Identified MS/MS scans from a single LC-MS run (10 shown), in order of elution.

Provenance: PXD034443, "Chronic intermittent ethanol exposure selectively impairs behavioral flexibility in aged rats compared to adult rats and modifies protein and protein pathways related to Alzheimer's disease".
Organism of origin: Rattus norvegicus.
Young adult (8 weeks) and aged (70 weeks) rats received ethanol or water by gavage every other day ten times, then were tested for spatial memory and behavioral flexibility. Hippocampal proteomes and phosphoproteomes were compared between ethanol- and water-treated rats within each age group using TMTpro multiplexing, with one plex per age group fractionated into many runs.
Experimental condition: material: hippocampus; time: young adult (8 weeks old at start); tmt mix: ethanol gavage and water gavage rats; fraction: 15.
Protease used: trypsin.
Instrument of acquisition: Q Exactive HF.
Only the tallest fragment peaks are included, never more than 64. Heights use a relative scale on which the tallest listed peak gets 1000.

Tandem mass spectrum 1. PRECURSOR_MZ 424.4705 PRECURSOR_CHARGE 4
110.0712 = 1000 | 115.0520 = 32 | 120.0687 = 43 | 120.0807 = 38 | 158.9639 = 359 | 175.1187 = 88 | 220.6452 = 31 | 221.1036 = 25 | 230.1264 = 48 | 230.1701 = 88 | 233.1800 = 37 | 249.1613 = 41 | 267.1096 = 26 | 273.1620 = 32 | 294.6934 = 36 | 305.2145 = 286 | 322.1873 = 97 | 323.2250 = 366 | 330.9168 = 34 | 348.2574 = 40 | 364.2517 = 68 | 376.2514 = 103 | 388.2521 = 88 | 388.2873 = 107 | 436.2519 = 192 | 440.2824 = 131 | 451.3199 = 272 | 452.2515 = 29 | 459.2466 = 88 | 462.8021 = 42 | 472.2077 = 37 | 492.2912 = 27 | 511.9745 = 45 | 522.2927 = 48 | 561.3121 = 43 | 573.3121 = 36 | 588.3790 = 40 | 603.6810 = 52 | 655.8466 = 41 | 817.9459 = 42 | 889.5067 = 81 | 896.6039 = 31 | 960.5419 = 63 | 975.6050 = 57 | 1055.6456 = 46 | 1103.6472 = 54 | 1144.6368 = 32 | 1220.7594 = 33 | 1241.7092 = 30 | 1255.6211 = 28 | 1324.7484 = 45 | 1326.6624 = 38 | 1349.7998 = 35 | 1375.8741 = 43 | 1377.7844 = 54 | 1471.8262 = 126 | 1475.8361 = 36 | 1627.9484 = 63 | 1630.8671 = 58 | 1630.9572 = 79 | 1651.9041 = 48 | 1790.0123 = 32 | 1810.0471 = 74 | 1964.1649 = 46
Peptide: [TMTpro]-AIRDEAM[Oxidation]EHFR, 0.99
Molecular formula: C66[13C]7H116N20[15N]2O22S; Bonds covered: 7 of 10; Protein's organism: Rattus norvegicus; Observed mass: 1693.853 Da
Peak assignments: 110.0712 (immonium H), 120.0807 (immonium F), 175.1187 (y1), 230.1264 (y3++), 305.2145 (tag ion), 322.1873 (y2), 323.2250 (b3++), 348.2574 (a1), 376.2514 (b1), 436.2519 (b5-H2O++), 459.2466 (y3), 889.5067 (b5), 960.5419 (b6), 1255.6211 (y10-CH4SO)

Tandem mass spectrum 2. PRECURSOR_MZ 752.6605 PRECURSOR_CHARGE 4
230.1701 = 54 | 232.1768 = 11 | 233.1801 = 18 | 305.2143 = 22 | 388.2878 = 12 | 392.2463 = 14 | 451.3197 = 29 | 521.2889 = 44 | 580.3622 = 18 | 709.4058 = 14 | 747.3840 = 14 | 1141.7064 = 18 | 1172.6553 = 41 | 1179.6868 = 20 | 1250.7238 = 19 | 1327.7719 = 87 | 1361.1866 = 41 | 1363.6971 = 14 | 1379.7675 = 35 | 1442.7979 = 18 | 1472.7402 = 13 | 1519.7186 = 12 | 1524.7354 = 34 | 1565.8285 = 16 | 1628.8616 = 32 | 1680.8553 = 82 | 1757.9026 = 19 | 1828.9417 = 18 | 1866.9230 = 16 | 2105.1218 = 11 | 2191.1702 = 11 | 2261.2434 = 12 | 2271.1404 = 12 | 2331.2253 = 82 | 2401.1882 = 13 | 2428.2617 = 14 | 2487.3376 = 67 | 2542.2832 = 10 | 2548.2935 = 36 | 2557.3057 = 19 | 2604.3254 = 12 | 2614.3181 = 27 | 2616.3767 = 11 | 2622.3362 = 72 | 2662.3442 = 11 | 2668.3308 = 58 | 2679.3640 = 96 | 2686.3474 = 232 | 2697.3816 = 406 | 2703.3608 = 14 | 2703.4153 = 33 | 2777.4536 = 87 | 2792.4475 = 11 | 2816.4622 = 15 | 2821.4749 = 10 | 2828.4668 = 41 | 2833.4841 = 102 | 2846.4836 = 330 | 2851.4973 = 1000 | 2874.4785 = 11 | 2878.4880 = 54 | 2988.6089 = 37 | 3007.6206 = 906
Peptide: [TMTpro]-SEPEK[TMTpro]AEGEDGEK[TMTpro]EEK[TMTpro], 0.90
Molecular formula: C104[13C]28H215N23[15N]8O46; Bonds covered: 12 of 15; Observed mass: 3006.613 Da
Peak assignments: 305.2143 (tag ion), 392.2463 (b1), 451.3197 (y1), 521.2889 (b2), 580.3622 (y2), 709.4058 (y3), 747.3840 (b4), 1141.7064 (y4), 1179.6868 (b5), 1250.7238 (b6), 1327.7719 (y6), 1379.7675 (b7), 1442.7979 (y7), 1565.8285 (b9), 1628.8616 (y9), 1680.8553 (b10), 1757.9026 (y10), 1828.9417 (y11), 1866.9230 (b12), 2261.2434 (y12), 2428.2617 (b14), 2487.3376 (y14), 2557.3057 (b15), 2616.3767 (y15), 3007.6206 (p)

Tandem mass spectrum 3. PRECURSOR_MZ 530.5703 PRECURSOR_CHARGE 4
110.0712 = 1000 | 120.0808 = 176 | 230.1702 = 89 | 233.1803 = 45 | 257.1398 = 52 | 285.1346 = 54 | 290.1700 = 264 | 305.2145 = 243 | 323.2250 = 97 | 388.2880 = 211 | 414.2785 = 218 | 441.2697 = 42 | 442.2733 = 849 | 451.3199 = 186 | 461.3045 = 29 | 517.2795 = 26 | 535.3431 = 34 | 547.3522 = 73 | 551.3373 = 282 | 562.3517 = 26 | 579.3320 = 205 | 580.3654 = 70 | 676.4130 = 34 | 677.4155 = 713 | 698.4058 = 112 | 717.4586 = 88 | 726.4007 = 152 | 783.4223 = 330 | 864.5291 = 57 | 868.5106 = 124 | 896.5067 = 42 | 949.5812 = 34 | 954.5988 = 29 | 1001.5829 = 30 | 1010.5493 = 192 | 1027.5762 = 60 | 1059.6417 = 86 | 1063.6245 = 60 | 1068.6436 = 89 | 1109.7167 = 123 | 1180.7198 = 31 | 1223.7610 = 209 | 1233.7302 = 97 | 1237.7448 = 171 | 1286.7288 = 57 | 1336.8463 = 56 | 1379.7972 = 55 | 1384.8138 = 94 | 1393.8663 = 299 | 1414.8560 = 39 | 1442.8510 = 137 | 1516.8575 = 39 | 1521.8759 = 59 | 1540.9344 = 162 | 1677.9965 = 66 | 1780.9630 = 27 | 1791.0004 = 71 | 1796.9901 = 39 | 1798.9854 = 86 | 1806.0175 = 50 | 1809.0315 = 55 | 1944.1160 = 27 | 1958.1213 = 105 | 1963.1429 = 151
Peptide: [TMTpro]-HHFGINK[TMTpro]PEK[TMTpro], 0.99
Molecular formula: C79[13C]21H158N20[15N]6O23; Bonds covered: 9 of 9; Observed mass: 2118.252 Da
Peak assignments: 110.0712 (immonium H), 120.0808 (immonium F), 257.1398 (int. HF-CO), 285.1346 (int. HF), 290.1700 (b2++), 305.2145 (tag ion), 414.2785 (a1), 442.2733 (b1), 451.3199 (y1), 547.3522 (int. NK[TMTpro]), 551.3373 (a2), 562.3517 (y2-H2O), 579.3320 (b2), 580.3654 (y2), 677.4155 (y3), 698.4058 (a3), 717.4586 (int. GINK[TMTpro]), 726.4007 (b3), 783.4223 (b4), 868.5106 (a5), 896.5067 (b5), 1010.5493 (b6), 1109.7167 (y4), 1223.7610 (y5), 1336.8463 (y6), 1393.8663 (y7), 1414.8560 (a7), 1442.8510 (b7), 1540.9344 (y8), 1677.9965 (y9)

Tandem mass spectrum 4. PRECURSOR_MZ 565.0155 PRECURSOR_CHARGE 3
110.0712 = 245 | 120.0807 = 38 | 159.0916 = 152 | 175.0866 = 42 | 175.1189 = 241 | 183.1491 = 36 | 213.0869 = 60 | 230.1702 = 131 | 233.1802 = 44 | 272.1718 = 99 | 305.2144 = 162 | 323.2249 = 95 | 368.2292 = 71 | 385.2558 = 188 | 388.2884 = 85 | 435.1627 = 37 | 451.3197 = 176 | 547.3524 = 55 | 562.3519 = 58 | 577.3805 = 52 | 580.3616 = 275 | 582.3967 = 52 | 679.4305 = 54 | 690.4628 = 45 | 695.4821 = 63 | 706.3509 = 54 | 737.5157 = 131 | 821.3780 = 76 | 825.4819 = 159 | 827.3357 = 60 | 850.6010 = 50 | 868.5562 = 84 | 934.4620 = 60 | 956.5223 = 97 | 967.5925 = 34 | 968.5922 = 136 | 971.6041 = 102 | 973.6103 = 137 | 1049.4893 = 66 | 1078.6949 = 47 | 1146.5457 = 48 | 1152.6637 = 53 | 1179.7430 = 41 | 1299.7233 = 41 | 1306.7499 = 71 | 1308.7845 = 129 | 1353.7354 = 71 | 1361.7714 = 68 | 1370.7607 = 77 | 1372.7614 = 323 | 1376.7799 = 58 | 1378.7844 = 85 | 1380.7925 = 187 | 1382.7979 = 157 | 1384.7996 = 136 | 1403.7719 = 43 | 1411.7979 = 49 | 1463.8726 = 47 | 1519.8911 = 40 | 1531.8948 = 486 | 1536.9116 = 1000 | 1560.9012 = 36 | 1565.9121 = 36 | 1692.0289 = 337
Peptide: [TMTpro]-K[TMTpro]MPLTEPLR, 0.99
Molecular formula: C64[13C]14H135N15[15N]4O19S; Bonds covered: 6 of 8; Protein's organism: Rattus norvegicus; Observed mass: 1692.025 Da
Peak assignments: 175.1189 (y1), 305.2144 (tag ion), 368.2292 (y3-NH3), 385.2558 (y3), 737.5157 (b1), 825.4819 (y7), 868.5562 (b2), 956.5223 (y8), 1078.6949 (b4), 1179.7430 (b5), 1308.7845 (b6)

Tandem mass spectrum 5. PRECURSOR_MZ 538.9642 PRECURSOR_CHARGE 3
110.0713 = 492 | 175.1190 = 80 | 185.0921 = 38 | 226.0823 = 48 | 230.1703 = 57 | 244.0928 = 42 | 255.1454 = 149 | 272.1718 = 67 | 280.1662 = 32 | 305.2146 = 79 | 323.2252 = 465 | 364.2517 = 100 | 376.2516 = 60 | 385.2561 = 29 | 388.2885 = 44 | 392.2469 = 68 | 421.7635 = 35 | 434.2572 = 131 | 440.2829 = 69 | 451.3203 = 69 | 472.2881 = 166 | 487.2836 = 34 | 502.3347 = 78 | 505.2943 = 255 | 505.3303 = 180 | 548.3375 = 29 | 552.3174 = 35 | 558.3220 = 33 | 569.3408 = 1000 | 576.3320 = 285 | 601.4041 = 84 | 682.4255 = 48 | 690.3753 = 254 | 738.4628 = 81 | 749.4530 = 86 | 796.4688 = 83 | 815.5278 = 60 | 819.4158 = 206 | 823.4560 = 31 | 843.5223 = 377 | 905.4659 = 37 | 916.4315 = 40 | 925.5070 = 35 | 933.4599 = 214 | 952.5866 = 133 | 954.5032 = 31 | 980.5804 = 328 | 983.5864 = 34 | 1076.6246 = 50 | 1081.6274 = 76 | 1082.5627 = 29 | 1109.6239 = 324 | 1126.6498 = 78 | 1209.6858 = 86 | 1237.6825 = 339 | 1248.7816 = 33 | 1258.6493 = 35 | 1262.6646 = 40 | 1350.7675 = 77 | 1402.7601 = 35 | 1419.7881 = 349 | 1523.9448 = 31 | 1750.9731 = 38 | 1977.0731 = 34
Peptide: [TMTpro]-EAANENIPSLPR, 0.99
Molecular formula: C63[13C]7H116N18[15N]2O23; Bonds covered: 11 of 11; Protein's organism: Rattus norvegicus; Observed mass: 1613.871 Da
Peak assignments: 175.1190 (y1), 255.1454 (y2-NH3), 272.1718 (y2), 305.2146 (tag ion), 385.2561 (y3), 434.2572 (b1), 472.2881 (y4), 487.2836 (b2-H2O), 505.2943 (b2), 548.3375 (a3), 552.3174 (y5-NH3), 558.3220 (b3-H2O), 569.3408 (y5), 576.3320 (b3), 682.4255 (y6), 690.3753 (b4), 796.4688 (y7), 819.4158 (b5), 905.4659 (a6), 916.4315 (b6-NH3), 925.5070 (y8), 933.4599 (b6)

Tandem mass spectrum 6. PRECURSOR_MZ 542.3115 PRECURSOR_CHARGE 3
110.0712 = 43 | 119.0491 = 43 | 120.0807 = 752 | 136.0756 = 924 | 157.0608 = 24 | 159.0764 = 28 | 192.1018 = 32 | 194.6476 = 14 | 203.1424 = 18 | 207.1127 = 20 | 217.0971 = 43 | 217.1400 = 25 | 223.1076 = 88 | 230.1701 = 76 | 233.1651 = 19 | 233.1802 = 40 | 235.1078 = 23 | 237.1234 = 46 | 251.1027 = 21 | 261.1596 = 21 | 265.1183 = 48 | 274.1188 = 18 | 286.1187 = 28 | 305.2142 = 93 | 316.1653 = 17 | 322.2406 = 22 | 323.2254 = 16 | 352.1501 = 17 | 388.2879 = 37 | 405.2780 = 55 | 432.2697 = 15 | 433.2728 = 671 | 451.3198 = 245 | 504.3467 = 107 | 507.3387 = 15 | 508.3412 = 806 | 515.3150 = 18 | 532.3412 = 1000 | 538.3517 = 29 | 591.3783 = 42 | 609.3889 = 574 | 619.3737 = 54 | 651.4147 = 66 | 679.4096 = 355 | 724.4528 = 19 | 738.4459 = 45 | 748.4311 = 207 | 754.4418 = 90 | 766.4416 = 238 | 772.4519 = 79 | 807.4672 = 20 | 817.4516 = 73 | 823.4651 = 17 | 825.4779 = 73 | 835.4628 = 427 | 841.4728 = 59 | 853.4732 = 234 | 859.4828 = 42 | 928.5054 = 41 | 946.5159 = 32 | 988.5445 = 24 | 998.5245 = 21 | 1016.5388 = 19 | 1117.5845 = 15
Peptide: [TMTpro]-QVFSSYTGK[TMTpro], 0.99
Molecular formula: C62[13C]14H119N13[15N]4O21; Bonds covered: 8 of 8; Protein's organism: Rattus norvegicus; Observed mass: 1623.913 Da
Peak assignments: 120.0807 (immonium F), 136.0756 (immonium Y), 159.0764 (int. TG), 207.1127 (int. FS-CO), 217.0971 (int. FS-H2O), 223.1076 (int. SY-CO), 235.1078 (int. FS), 237.1234 (int. YT-CO), 251.1027 (int. SY), 265.1183 (int. YT), 305.2142 (tag ion), 352.1501 (int. SYT), 405.2780 (a1), 433.2728 (b1), 451.3198 (y1), 504.3467 (a2), 508.3412 (y2), 515.3150 (b2-NH3), 532.3412 (b2), 591.3783 (y3-H2O), 609.3889 (y3), 651.4147 (a3), 679.4096 (b3), 738.4459 (a4), 748.4311 (b4-H2O), 754.4418 (y4-H2O), 766.4416 (b4), 772.4519 (y4), 825.4779 (a5), 835.4628 (b5-H2O), 841.4728 (y5-H2O), 853.4732 (b5), 859.4828 (y5), 928.5054 (y6-H2O), 946.5159 (y6), 988.5445 (a6), 998.5245 (b6-H2O), 1016.5388 (b6), 1117.5845 (b7)

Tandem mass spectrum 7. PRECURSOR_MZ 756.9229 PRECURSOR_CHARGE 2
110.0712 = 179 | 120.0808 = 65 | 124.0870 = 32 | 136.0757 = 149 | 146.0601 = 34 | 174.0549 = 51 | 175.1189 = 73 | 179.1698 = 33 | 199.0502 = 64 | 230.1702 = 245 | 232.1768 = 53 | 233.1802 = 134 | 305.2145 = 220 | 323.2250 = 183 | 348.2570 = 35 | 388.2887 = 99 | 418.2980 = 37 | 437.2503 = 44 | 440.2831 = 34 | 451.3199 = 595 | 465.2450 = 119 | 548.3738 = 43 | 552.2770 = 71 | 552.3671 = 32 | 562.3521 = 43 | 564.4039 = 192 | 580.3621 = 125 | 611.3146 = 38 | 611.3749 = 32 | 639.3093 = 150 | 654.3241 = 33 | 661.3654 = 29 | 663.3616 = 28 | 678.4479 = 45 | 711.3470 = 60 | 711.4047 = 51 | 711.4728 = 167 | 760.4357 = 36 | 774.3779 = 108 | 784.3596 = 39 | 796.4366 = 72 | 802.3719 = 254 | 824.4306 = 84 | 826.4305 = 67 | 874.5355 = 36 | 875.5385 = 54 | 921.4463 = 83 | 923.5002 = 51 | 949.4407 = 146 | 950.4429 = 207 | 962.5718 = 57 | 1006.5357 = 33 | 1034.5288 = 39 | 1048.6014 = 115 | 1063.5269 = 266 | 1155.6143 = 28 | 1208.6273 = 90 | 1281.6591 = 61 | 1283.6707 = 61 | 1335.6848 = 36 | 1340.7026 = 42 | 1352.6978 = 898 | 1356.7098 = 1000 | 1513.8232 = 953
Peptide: [TMTpro]-C[Carbamidomethyl]SSYFLK[TMTpro], 0.99
Molecular formula: C57[13C]14H111N11[15N]4O18S; Bonds covered: 6 of 6; Observed mass: 1511.831 Da
Peak assignments: 120.0808 (immonium F), 136.0757 (immonium Y), 305.2145 (tag ion), 437.2503 (a1), 451.3199 (y1), 465.2450 (b1), 552.2770 (b2), 564.4039 (y2), 611.3146 (a3), 639.3093 (b3), 711.4728 (y3), 774.3779 (a4), 784.3596 (b4-H2O), 802.3719 (b4), 874.5355 (y4), 921.4463 (a5), 949.4407 (b5), 1048.6014 (y6)

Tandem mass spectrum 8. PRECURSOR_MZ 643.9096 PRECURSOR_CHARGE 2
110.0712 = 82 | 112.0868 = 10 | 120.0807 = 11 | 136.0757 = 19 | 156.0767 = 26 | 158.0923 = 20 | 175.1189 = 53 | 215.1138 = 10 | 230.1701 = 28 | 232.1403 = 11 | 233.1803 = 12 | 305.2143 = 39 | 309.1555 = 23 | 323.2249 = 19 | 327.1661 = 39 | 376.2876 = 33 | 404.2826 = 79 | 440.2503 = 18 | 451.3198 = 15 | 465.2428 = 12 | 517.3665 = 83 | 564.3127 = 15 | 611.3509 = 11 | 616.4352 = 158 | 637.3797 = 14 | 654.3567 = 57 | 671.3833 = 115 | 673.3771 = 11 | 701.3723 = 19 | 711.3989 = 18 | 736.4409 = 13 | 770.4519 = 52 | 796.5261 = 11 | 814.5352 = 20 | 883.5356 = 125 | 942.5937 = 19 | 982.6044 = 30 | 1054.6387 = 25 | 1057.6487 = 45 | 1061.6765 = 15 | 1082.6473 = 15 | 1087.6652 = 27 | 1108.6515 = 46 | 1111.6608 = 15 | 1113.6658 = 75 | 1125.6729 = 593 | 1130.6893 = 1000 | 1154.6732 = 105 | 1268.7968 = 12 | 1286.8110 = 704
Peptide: [TMTpro]-VLVPTQIGR, 0.99
Molecular formula: C52[13C]7H104N14[15N]2O15; Bonds covered: 7 of 8; Observed mass: 1285.805 Da
Peak assignments: 112.0868 (immonium R-NH3), 158.0923 (y1-NH3), 175.1189 (y1), 215.1138 (y2-NH3), 232.1403 (y2), 305.2143 (tag ion), 309.1555 (int. PTQ-H2O), 327.1661 (int. PTQ), 376.2876 (a1), 404.2826 (b1), 440.2503 (int. PTQI), 517.3665 (b2), 616.4352 (b3), 654.3567 (y6-NH3), 671.3833 (y6), 770.4519 (y7), 796.5261 (b5-H2O), 814.5352 (b5), 883.5356 (y8), 942.5937 (b6), 1286.8110 (p)

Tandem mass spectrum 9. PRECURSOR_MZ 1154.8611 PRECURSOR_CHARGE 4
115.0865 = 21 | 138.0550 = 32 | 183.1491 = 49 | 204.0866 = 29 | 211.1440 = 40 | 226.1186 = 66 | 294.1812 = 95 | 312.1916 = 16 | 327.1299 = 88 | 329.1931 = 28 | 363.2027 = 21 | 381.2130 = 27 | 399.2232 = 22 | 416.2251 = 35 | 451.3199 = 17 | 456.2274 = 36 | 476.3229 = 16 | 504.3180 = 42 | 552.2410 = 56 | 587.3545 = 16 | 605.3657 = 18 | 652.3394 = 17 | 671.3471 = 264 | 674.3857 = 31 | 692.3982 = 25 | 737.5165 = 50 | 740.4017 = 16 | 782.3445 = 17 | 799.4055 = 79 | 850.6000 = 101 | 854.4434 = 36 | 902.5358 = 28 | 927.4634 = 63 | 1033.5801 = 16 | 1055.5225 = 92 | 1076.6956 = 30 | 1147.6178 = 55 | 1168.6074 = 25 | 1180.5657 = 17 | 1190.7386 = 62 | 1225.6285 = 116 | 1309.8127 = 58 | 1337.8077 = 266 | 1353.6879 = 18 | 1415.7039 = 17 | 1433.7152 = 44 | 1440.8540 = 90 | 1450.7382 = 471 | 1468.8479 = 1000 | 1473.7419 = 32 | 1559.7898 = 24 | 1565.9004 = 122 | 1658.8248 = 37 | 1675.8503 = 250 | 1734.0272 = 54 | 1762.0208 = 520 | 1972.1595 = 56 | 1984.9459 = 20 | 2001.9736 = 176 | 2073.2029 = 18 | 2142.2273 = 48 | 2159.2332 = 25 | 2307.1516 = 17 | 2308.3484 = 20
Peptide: [TMTpro]-K[TMTpro]LPENFMPPVPITSPIMNPGGDPQPQGLQQQPSASGPR, 0.99
Molecular formula: C192[13C]14H329N51[15N]4O60S2; Bonds covered: 23 of 37; Protein's organism: Rattus norvegicus; Observed mass: 4615.415 Da
Peak assignments: 183.1491 (int. LP-CO), 211.1440 (int. LP), 226.1186 (int. PQ), 294.1812 (int. PPV), 312.1916 (int. PIT), 327.1299 (int. PGGD), 329.1931 (y3), 399.2232 (int. PITS), 416.2251 (y4), 456.2274 (int. PIMN), 504.3180 (int. PPVPI), 552.2410 (int. PGGDPQ), 587.3545 (b5-NH3++), 605.3657 (int. PPVPIT), 652.3394 (int. PQGLQQ), 671.3471 (y7), 737.5165 (b1), 799.4055 (y8), 850.6000 (b2), 927.4634 (y9), 1055.5225 (y10), 1076.6956 (b4), 1168.6074 (y11), 1180.5657 (y23++), 1190.7386 (b5), 1225.6285 (y12), 1309.8127 (a6), 1337.8077 (b6), 1353.6879 (y13), 1433.7152 (y14-NH3), 1440.8540 (a7), 1450.7382 (y14), 1468.8479 (b7), 1565.9004 (b8), 1658.8248 (y16-NH3), 1675.8503 (y16), 1734.0272 (a10), 1762.0208 (b10), 1972.1595 (b12), 1984.9459 (y20-NH3), 2001.9736 (y20), 2073.2029 (b13), 2142.2273 (b14-H2O)

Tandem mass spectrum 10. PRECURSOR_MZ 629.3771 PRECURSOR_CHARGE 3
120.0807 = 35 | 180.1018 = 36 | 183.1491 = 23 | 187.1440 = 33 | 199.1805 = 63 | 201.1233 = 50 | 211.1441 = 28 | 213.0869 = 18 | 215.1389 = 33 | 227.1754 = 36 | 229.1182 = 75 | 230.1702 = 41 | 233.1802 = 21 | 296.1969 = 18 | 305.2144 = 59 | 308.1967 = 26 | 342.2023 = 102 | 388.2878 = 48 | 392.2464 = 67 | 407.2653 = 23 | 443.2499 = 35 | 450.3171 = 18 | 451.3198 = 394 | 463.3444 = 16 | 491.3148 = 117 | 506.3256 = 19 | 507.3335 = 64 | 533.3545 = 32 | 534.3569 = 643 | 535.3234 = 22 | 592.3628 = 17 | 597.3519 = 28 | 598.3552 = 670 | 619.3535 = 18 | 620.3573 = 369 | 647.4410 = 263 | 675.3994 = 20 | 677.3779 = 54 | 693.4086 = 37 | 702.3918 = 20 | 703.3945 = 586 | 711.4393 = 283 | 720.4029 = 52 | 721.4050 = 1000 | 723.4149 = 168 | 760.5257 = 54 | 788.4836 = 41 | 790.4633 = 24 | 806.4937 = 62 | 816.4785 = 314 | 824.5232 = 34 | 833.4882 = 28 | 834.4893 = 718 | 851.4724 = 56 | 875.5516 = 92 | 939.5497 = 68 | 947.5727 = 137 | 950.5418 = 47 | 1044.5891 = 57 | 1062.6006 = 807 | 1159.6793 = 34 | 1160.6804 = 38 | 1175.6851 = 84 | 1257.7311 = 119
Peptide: [TMTpro]-SVETLLDLIM[Oxidation]K[TMTpro], 0.99
Molecular formula: C72[13C]14H150N14[15N]4O25S; Bonds covered: 10 of 10; Protein's organism: Rattus norvegicus; Observed mass: 1885.109 Da
Peak assignments: 187.1440 (int. TL-CO), 199.1805 (int. LL-CO), 201.1233 (int. VE-CO), 215.1389 (int. TL), 227.1754 (int. LL), 229.1182 (int. VE), 305.2144 (tag ion), 342.2023 (int. LLD), 392.2464 (b1), 443.2499 (int. VETL), 451.3198 (y1), 491.3148 (b2), 534.3569 (y2-CH4SO), 592.3628 (a3), 598.3552 (y2), 620.3573 (b3), 647.4410 (y3-CH4SO), 693.4086 (a4), 703.3945 (b4-H2O), 711.4393 (y3), 721.4050 (b4), 760.5257 (y4-CH4SO), 806.4937 (a5), 816.4785 (b5-H2O), 824.5232 (y4), 834.4893 (b5), 875.5516 (y5-CH4SO), 939.5497 (y5), 947.5727 (b6), 1044.5891 (b7-H2O), 1062.6006 (b7), 1175.6851 (b8)